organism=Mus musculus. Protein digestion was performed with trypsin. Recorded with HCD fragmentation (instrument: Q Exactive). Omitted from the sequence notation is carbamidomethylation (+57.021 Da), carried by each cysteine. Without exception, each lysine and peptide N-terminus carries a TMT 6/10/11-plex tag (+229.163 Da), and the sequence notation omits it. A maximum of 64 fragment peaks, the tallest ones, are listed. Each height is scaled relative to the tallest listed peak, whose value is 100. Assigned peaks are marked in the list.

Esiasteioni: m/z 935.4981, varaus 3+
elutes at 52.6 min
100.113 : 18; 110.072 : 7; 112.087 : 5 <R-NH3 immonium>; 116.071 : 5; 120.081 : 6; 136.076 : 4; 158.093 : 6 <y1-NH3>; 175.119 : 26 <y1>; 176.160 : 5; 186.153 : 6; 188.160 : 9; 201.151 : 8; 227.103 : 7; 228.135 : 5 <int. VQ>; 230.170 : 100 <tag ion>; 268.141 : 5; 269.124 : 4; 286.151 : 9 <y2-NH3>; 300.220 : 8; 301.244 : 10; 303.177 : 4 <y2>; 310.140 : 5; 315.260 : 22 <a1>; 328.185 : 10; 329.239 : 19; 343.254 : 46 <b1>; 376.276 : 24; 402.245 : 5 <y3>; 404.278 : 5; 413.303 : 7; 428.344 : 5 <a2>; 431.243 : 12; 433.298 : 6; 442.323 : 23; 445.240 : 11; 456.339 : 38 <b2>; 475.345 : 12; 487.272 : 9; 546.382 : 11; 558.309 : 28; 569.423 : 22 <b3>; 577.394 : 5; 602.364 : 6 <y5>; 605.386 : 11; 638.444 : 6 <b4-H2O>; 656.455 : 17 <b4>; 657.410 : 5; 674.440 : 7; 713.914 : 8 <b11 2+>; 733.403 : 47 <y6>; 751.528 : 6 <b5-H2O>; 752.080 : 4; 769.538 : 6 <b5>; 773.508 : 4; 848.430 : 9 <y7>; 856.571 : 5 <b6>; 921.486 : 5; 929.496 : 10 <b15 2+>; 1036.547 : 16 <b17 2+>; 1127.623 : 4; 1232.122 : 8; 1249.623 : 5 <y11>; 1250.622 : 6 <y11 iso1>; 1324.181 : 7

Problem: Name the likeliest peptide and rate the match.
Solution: {"LLISLSQGNRDESTNVDMSLVQR": 0.99}